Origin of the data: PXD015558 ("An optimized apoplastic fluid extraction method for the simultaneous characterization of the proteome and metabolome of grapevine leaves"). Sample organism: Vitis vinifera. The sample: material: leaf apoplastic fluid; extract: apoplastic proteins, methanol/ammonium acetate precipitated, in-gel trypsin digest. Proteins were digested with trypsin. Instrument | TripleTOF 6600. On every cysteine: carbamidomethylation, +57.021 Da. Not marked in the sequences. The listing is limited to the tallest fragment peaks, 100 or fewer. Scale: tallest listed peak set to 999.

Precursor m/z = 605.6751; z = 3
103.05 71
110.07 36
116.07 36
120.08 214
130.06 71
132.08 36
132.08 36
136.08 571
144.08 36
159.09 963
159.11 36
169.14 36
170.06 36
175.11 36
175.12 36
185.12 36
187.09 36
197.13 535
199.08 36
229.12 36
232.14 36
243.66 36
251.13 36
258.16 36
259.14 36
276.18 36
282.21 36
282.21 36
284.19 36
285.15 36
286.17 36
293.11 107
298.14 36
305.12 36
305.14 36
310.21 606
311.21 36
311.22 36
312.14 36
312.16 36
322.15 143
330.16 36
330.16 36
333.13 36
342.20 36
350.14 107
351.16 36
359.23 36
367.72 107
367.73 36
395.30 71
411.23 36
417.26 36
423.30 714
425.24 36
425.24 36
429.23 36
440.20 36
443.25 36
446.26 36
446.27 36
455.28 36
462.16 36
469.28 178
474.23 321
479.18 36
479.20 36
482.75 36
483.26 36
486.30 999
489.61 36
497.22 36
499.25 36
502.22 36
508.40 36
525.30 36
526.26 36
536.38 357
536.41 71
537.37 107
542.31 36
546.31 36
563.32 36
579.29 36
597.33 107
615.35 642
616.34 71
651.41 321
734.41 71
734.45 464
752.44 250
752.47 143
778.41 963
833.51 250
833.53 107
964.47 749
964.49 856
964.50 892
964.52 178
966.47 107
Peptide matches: {"[+26.0157]-IGILLDTVWYEPLTR": "90%"}
Precursor error: +3.1 ppm
Share of listed intensity explained: 66%
Precursor neutral mass: 1814.003 Da
Fragment ions: Imm-Y at 136.08, Imm-W at 159.09, a2 at 169.14, y1 at 175.12, b2 at 197.13, internal LD at 229.12, y4++ at 243.66, y2-H2O at 258.16, y2-NH3 at 259.14, a3 at 282.21, internal YE at 293.11, b3 at 310.21, b3 isotope at 311.21, b3 isotope at 311.22, internal LLD at 342.20, a4 at 395.30, b4 at 423.30, internal LLDT at 443.25, internal ILLD at 455.28, y4-NH3 at 469.28, y7-NH3++ at 474.23, internal WYE at 479.20, y7++ at 482.75, y4 at 486.30, internal DTVW at 502.22, b5 at 536.38, b5 isotope at 537.37, y5-H2O at 597.33, y5 at 615.35, b6 at 651.41, b7-H2O at 734.45, b7 at 752.47, y6 at 778.41, b8-H2O at 833.51, y7 at 964.49